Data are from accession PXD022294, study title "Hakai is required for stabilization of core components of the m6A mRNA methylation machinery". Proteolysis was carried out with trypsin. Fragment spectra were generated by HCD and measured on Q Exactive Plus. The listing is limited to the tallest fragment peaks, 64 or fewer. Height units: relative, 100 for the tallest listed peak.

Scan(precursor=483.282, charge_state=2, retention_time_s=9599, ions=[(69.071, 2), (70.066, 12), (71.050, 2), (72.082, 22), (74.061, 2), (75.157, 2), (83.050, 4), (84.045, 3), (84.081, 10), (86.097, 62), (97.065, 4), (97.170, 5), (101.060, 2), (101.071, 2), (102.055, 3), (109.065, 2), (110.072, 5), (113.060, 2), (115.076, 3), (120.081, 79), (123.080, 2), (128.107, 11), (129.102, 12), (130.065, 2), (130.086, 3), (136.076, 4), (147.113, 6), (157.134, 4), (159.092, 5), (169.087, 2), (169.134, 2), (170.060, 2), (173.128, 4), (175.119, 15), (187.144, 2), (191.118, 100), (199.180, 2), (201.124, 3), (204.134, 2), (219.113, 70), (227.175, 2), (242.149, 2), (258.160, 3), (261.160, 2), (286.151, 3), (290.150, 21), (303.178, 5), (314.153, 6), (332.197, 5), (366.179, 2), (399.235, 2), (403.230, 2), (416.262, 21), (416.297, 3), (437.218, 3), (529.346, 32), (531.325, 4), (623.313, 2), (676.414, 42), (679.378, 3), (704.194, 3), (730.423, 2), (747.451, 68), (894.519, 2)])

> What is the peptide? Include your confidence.
1) AFAFLLQR | 0.99

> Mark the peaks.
{"Imm-Q-NH3": 84.045, "Imm-L/I": 86.097, "Imm-Q": 101.071, "Imm-F": 120.081, "y1": 175.119, "a2": 191.118, "internal-LL-CO": 199.180, "b2": 219.113, "internal-LL": 227.175, "internal-LQ": 242.149, "internal-FL": 261.160, "y2-NH3": 286.151, "b3": 290.150, "y2": 303.178, "internal-AFL": 332.197, "internal-FAF": 366.179, "y3-NH3": 399.235, "y3": 416.262, "b4": 437.218, "y4": 529.346, "y5": 676.414, "y6-NH3": 730.423, "y6": 747.451, "y7": 894.519}

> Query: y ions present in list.
y1, y2, y3, y4, y5, y6 and y7.

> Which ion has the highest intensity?
The ion observed at m/z 191.118 is a2. It represents the first 2 residues (AF), charge 1+, minus CO.